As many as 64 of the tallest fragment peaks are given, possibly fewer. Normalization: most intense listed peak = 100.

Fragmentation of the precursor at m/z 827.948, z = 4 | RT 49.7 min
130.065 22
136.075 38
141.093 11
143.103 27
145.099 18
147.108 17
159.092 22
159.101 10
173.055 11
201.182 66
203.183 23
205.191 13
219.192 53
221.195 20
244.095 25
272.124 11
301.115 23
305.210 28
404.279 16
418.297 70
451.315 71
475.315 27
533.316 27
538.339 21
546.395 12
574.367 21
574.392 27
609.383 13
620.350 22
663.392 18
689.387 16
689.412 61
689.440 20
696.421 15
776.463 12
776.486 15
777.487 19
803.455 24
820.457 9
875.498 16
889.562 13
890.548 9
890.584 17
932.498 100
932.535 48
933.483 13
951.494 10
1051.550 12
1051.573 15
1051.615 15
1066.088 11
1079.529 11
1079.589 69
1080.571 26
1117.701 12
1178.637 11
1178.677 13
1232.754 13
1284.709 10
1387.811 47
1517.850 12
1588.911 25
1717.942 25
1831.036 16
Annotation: 451.32 = y1, 1117.70 = y4, 1232.75 = y5, 1517.85 = y8, 1588.91 = y9, 1717.94 = y10, 1831.04 = y11, 1066.09 = y14^2, 418.30 = b1, 475.32 = b2, 574.39 = b3, 689.41 = b4, 875.50 = b5, 932.50 = b6, 1079.59 = b7, 1178.64 = b8, 546.40 = a3, 272.12 = int(GVD), 301.12 = int(GDQ), 159.09 = imm W, 305.21 = whole tag
Top candidate: (+304.21)-LGVDWGFVGDQLEAEGVDSFK(+304.21)K(+304.21)
Assignment confidence: secure, 99%
PTMs: an iTRAQ 8-plex tag on the N-terminus, an iTRAQ 8-plex tag on K21 and an iTRAQ 8-plex tag on K22 | Elemental formula: C130[13C]21H234N35[15N]3O44 | Share of listed intensity explained: 43% | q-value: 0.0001 | From protein: Uncharacterized protein (Ahy_A04g017076, A0A445D9V9) | Taxon: Arachis hypogaea | Order taken from the database: G9-Q11, E15-V17, S19-K21

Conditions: Species sampled: Arachis hypogaea. Sample details: run type: fraction series; material: shell; extract: high-pH reversed-phase peptide fraction; itraq channels: mixed treatment conditions. Proteolytic enzyme: trypsin. Note that the instrument was TripleTOF 5600.